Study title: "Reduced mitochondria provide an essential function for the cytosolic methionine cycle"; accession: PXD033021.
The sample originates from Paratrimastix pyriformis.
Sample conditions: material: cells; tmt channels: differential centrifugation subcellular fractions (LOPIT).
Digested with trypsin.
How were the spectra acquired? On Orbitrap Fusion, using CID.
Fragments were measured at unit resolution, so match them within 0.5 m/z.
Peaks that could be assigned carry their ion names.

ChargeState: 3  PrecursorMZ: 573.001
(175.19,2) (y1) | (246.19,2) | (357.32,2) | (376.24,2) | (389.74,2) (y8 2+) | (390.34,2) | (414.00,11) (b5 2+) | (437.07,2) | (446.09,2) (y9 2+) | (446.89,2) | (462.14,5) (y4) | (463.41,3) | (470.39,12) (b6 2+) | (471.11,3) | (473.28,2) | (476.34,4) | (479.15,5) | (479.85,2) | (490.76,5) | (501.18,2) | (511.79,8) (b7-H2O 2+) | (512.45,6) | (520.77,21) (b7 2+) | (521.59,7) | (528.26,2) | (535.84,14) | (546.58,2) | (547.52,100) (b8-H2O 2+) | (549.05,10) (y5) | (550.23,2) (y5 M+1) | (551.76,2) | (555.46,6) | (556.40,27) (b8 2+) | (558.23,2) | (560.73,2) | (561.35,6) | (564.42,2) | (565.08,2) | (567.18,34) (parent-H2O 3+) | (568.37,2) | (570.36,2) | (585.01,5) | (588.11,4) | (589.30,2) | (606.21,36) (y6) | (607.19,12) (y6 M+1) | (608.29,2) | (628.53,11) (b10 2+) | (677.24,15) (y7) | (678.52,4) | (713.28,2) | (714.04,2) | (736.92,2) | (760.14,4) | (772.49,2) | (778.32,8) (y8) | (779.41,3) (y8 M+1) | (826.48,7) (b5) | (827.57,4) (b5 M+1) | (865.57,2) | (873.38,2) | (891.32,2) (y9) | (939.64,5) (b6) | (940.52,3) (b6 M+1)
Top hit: [+229.1629]-LALWLLTAGSDTAR (high, 99%)
Mods: a TMT 6/10/11-plex tag on the N-terminus | Molecular formula: C75[13C]4H130N19[15N]O22 | Intensity explained: 73% | Bond coverage: 7 of 13 | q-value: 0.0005